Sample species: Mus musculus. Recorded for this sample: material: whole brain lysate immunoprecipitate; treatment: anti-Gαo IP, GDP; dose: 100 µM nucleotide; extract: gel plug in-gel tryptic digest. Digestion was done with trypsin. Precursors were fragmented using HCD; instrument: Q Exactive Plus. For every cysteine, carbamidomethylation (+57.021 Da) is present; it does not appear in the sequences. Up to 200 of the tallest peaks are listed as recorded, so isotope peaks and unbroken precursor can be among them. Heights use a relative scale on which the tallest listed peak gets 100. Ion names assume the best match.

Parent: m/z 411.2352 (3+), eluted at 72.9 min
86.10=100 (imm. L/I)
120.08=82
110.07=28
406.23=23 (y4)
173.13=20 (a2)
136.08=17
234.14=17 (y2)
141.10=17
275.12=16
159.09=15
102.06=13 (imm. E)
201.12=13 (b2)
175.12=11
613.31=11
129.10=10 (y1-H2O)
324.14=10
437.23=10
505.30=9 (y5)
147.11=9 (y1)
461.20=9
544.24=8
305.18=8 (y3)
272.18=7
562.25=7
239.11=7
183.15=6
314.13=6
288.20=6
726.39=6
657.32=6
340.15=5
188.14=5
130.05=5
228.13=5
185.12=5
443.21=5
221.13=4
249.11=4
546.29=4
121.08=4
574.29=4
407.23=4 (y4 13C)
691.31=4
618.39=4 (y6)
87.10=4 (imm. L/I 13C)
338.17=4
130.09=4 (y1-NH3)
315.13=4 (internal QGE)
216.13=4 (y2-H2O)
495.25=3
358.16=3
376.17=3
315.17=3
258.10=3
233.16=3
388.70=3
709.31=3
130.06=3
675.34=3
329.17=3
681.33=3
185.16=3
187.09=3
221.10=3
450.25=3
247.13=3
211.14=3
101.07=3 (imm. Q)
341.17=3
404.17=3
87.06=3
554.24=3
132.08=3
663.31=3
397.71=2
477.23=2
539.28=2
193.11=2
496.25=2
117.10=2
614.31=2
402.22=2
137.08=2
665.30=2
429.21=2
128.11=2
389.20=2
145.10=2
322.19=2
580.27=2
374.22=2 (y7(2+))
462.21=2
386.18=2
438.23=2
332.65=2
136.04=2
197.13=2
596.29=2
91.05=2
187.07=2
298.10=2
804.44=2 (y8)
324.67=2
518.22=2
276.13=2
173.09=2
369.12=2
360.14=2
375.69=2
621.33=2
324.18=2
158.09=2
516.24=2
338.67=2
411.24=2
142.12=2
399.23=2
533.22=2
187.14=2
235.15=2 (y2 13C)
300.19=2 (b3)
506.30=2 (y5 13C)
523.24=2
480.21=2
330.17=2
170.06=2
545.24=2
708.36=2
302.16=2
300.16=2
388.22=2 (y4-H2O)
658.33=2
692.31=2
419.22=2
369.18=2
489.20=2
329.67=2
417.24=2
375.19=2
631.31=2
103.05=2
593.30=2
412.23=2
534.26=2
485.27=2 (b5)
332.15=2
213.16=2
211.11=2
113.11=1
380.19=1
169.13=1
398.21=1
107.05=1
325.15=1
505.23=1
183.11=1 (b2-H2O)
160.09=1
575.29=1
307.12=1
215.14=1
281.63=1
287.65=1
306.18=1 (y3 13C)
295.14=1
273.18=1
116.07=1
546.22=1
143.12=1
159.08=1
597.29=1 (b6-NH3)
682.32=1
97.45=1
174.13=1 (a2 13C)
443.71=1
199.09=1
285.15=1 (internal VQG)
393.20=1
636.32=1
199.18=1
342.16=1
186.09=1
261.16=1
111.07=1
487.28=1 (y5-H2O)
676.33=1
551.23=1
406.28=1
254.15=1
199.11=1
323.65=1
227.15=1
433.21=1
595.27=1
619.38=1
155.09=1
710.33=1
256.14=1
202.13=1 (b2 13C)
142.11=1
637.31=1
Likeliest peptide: SLVQGELVTASK
Est. probability: 0.99
PTMs: none
Elemental formula: C53H94N14O19
Mass error: +1.5 ppm
Intensity explained: 31%
Cleavages seen: 10 of 11
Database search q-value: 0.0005
Protein match: Alpha-adducin (Add1, Q9QYC0)
Residues: 532-543
Taxon: Mus musculus